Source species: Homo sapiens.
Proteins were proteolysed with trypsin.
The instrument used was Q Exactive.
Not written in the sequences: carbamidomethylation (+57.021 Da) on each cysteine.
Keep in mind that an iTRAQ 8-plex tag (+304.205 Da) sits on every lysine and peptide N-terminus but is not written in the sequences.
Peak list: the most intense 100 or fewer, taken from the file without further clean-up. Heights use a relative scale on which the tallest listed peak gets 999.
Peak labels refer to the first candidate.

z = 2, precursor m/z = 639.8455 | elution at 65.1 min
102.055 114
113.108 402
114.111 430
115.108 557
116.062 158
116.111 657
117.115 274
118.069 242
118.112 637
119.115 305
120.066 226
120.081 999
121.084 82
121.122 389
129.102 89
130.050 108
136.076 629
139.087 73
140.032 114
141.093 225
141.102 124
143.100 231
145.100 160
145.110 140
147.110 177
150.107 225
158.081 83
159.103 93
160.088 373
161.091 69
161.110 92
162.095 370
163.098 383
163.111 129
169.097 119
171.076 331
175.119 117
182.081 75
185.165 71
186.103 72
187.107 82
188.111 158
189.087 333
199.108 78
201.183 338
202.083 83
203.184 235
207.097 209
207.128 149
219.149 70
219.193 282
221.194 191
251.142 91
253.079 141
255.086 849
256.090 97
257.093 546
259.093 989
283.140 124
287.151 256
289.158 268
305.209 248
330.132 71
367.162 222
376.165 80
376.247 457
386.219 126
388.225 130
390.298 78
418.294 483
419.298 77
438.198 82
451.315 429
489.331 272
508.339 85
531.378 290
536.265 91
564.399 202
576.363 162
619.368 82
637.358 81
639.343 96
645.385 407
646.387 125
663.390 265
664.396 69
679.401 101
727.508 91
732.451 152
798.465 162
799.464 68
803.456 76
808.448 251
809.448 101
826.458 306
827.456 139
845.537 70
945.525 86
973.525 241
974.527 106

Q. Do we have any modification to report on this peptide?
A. No reportable modification.

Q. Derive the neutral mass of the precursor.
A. M = (m/z − 1.00728) × 2 = 1277.676 Da.

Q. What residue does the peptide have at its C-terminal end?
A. That is threonine (T).

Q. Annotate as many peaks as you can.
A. 207.097 y_2; 376.247 b_1; 489.331 b_2; 576.363 b_3; 663.390 b_4; 826.458 b_5; 973.525 b_6; 102.055 y_1-18; 189.087 y_2-18; 645.385 b_4-18; 808.448 b_5-18; 798.465 a_5; 945.525 a_6; 136.076 immonium Y; 305.209 tag ion; 113.108 reporter; 114.111 reporter; 115.108 reporter; 116.111 reporter; 117.115 reporter; 118.112 reporter; 119.115 reporter; 121.122 reporter; 646.387 b_4-18 M+1; 664.396 b_4 M+1; 799.464 a_5 M+1; 809.448 b_5-18 M+1; 827.456 b_5 M+1; 974.527 b_6 M+1

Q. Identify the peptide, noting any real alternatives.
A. AISSYFVST
P(correct): 0.99

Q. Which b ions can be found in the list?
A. b1, b2, b3, b4, b5 and b6.

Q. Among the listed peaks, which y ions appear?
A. y2.

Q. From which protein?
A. Core histone macro-H2A.1 (MACROH2A1, O75367), residues 330 to 338.